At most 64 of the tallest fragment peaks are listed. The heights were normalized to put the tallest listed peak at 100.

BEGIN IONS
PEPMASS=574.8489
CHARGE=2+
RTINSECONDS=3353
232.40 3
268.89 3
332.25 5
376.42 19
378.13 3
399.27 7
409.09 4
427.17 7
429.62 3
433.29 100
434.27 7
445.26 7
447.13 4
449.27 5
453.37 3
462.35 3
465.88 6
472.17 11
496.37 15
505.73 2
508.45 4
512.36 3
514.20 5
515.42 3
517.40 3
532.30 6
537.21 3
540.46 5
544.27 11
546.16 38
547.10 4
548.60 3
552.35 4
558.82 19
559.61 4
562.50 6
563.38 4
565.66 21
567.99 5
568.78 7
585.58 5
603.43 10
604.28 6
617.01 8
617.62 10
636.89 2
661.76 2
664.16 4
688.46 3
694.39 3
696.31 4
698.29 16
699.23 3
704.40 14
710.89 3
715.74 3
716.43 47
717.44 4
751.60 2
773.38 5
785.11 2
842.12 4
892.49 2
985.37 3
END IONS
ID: SMLLSAIGK(tmt), 99%
Mods: a TMT 6/10/11-plex tag on K9
Molecular formula: C48[13C]4H94N11[15N]O14S
Calculated monoisotopic mass: 1147.6838 Da
Intensity explained: 61%
Bonds covered: 6 of 8
Residues the ladder does not order: S1-L3
Assigned peaks: b3 332.25, y1 376.42, b4-H2O 427.17, y2 433.29, y2 iso1 434.27, b4 445.26, b5-H2O 514.20, b5 532.30, y3 546.16, y3 iso1 547.10, parent-H2O^2 565.66, b6 603.43, y4 617.62, b7-H2O 698.29, b7-H2O iso1 699.23, y5 704.40, b7 716.43, b7 iso1 717.44, b8 773.38

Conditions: The study's record names Homo sapiens and Mus musculus. Experimental condition: material: sorted blood reticulocytes; method: TMT multiplexed, SPS-MS3 with FAIMS; fraction: BPRP fraction 12. Enzyme used for proteolysis: trypsin. Fragmentation was carried out by CID. The fragment scans are low resolution (about ±0.5 m/z).